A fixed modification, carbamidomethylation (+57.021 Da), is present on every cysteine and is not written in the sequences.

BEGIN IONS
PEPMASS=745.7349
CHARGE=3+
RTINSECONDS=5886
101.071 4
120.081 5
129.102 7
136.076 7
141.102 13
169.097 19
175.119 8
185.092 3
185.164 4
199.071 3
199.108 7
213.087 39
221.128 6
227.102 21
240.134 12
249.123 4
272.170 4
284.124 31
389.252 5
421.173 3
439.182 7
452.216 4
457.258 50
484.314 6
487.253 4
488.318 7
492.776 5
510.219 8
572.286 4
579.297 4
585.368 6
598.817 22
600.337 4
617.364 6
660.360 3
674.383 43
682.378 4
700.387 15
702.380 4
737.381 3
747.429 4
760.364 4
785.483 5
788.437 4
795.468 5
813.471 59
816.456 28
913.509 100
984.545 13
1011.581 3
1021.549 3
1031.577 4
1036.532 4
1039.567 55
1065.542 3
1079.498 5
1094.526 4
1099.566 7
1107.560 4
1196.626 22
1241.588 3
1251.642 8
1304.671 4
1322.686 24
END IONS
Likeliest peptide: KLEITDLPEPDAPAAGEVTLR (99%)
Mods: none; Theoretical neutral mass: 2234.1794 Da; Intensity explained: 85%; Cleavages seen: 13 of 20; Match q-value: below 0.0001; Order not shown by the fragments: K1-I4, T5-D6, P8-E9, T19-L20
Peak annotations:
internal-AP-28	141.102
internal-AP	169.097
y1	175.119
internal-PD-28	185.092
internal-PE-28	199.108
internal-PD	213.087
internal-PE	227.102
internal-APA	240.134
internal-PDA	284.124
y3	389.252
internal-PEPD	439.182
internal-PDAPA	452.216
y9^2+	457.258
b4	484.314
y4	488.318
y10^2+	492.776
internal-PEPDA	510.219
y12^2+	598.817
y5-17	600.337
y5	617.364
y6	674.383
b6-18	682.378
b6	700.387
b14-17^2+	737.381
b7-18	795.468
b7	813.471
y8	816.456
y9	913.509
y10	984.545
b9-18	1021.549
b9	1039.567
y11	1099.566
y12	1196.626
b11	1251.642
b12-18	1304.671
b12	1322.686

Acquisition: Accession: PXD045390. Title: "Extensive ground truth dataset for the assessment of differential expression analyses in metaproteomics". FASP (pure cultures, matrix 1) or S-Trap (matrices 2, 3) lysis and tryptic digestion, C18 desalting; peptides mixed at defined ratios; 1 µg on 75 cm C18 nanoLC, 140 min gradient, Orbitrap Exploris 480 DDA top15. The peptides result from digestion with trypsin. MS2 spectra: HCD, acquired on Orbitrap Exploris 480.